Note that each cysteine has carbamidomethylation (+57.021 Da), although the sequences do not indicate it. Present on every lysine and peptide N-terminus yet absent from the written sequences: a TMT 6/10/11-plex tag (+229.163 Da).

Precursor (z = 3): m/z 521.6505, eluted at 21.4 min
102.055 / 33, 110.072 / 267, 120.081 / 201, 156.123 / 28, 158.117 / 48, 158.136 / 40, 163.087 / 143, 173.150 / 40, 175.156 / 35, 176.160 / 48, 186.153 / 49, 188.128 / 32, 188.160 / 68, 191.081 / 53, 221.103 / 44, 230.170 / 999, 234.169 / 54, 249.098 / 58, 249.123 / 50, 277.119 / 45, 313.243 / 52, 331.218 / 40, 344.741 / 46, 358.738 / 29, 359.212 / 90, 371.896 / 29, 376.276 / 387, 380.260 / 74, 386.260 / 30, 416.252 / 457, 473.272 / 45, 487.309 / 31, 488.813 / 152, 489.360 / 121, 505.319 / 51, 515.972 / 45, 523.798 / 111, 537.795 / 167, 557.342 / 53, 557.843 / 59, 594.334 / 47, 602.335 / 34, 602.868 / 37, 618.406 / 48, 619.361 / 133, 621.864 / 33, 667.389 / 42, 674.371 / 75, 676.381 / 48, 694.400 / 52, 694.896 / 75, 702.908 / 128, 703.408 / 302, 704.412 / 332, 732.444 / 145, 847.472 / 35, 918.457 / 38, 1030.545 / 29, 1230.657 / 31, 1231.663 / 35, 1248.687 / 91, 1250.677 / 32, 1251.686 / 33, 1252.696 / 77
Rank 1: EKDNEIK (confidence 99%)
Mods: only the fixed ones; Precursor neutral mass: 1561.930 Da
Assigned peaks: y1 at 376.28 | y2 at 489.36 | y3 at 618.41 | y4 at 732.44 | y5 at 847.47 | y6++ at 602.87 | b1 at 359.21 | b2++ at 358.74 | b3++ at 416.25 | b4++ at 473.27 | b5++ at 537.80 | b6++ at 594.33 | a1 at 331.22 | parent-NH3+++ at 515.97 | immonium E at 102.06 | whole tag at 230.17

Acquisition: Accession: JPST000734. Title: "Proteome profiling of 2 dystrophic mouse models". The sample under study is from Mus musculus. Sample details: strain: C57BL/6 background; material: tibialis anterior muscle; health: mixed: healthy and Duchenne muscular dystrophy models; multiplexed genotypes: wild type, mdx, mdx52 (3 mice each); fraction: IEF fraction 63. Protein cleavage by trypsin. Recorded with HCD fragmentation (instrument: Q Exactive).